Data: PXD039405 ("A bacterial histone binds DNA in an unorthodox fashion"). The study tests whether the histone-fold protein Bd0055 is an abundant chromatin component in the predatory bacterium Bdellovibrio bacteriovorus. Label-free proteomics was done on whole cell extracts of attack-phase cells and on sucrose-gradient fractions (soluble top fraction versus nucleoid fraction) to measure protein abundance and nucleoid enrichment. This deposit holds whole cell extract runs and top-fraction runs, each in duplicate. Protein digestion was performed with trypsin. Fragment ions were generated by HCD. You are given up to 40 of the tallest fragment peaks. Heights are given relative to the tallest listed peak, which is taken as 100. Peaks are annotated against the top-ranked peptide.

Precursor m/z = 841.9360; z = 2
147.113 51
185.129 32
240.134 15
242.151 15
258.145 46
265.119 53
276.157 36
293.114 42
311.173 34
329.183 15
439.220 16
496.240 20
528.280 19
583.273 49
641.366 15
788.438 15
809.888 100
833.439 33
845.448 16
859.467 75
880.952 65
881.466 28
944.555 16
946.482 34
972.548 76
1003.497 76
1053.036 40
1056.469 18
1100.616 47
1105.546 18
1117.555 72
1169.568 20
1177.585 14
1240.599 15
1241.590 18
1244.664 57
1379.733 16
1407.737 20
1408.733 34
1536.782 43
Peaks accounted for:
m/z 147.11: y1
m/z 276.16: y2
m/z 439.22: y3
m/z 496.24: y4
m/z 583.27: y5
m/z 528.28: b4
m/z 641.37: b5
m/z 788.44: b6
m/z 859.47: b7
m/z 972.55: b8
m/z 1100.62: b9
m/z 1244.66: b11
m/z 1407.74: b12
m/z 1536.78: b13
m/z 258.15: y2-H2O
m/z 944.56: a8
m/z 1379.73: a12
m/z 833.44: parent-NH3(2+)
m/z 185.13: internal-AL
m/z 242.15: internal-LQ
m/z 265.12: internal-YE-CO
m/z 293.11: internal-YE
m/z 311.17: internal-LQS-H2O
m/z 329.18: internal-LQS
m/z 1408.73: b12 iso1
Best match: IREEIFALQSGYEK
Match confidence: 90%
Other possibilities: none in contention
Mods: none; Mass error: -6.0 ppm; Share of listed intensity explained: 61%; Backbone bonds with an ion: 10 of 13; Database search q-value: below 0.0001; Order not fixed by the main ion series: I1-E4